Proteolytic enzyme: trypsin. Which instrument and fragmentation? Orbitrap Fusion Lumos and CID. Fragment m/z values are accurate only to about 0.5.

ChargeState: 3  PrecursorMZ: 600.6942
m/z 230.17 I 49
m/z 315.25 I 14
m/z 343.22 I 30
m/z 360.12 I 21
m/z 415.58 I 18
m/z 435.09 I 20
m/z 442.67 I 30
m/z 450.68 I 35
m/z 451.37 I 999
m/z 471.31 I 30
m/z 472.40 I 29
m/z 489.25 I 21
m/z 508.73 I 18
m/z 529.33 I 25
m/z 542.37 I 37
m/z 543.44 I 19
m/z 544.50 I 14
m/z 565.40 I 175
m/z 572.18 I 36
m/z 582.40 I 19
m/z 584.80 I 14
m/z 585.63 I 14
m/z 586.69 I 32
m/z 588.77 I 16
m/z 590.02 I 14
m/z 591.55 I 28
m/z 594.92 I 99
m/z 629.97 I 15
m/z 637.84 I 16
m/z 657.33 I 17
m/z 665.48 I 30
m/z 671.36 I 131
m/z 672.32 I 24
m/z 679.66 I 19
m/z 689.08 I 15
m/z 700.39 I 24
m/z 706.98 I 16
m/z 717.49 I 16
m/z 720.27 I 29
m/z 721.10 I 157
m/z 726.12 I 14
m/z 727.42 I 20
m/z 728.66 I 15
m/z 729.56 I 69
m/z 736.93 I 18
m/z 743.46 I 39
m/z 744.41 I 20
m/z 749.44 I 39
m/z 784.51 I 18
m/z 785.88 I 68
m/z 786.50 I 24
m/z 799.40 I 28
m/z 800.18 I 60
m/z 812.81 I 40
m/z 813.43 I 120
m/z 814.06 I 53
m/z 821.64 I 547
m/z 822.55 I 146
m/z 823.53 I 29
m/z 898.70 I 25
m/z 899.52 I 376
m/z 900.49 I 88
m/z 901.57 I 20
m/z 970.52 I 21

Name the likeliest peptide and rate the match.
#1 [TMT6plex]-LQAEIDALK[TMT6plex]GQR - almost certain

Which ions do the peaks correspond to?
- y6 2+, 451.37
- b6, 899.52
- y8 2+, 565.40
- b9 2+, 721.10
- b4, 671.36
- b11 2+, 813.43
- p-H2O 3+, 594.92
- b6 isotope, 900.49
- y11 2+, 729.56
- b10 2+, 749.44
- b3, 542.37
- b1, 343.22
- b2, 471.31
- y10 2+, 665.48
- b4 isotope, 672.32
- y4-NH3, 700.39
- b7, 970.52
- y3, 360.12

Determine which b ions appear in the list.
b1, b2, b3, b4, b6, b7, b9, b10 and b11.

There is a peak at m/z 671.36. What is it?
m/z 671.36 = b4; the first 4 residues (LQAE), charge 1+.